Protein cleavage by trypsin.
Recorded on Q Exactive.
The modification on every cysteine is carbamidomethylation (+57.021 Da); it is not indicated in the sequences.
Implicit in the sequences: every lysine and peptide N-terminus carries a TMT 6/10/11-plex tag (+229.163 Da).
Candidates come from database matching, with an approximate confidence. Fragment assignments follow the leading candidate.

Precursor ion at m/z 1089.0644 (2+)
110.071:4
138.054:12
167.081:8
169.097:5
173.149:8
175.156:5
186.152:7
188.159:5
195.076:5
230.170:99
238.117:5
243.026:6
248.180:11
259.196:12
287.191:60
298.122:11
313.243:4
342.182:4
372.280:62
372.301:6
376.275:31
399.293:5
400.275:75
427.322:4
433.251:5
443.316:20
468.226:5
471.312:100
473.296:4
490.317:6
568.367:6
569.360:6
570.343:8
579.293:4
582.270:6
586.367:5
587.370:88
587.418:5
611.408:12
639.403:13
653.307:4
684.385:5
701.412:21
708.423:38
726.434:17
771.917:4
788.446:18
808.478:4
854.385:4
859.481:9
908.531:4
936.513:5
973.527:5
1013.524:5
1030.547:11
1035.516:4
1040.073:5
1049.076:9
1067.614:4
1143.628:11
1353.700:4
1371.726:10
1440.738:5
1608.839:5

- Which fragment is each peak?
  376.275 is y1; 490.317 is y2; 587.370 is y3; 701.412 is y4; 788.446 is y5; 859.481 is y6; 973.527 is y7; 1030.547 is y8; 1143.628 is y9; 1371.726 is y11; 287.191 is b1; 400.275 is b2; 471.312 is b3; 568.367 is b4; 639.403 is b5; 473.296 is y2-NH3; 569.360 is y3-H2O; 570.343 is y3-NH3; 684.385 is y4-NH3; 1013.524 is y8-NH3; 1353.700 is y11-H2O; 1440.738 is y12-H3PO4; 1608.839 is y14-H3PO4; 708.423 is b6-H3PO4; 936.513 is b8-H3PO4; 259.196 is a1; 372.280 is a2; 443.316 is a3; 611.408 is a5; 1040.073 is precursor-H3PO4 2+; 169.097 is int AP; 342.182 is int PML; 230.170 is tag ion

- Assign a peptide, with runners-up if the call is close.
  GIAPAS[+79.9663]PMLGNASNPNK - 0.99

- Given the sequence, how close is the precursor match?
  With a calculated m/z of 1089.0631, the error comes to +1.2 ppm.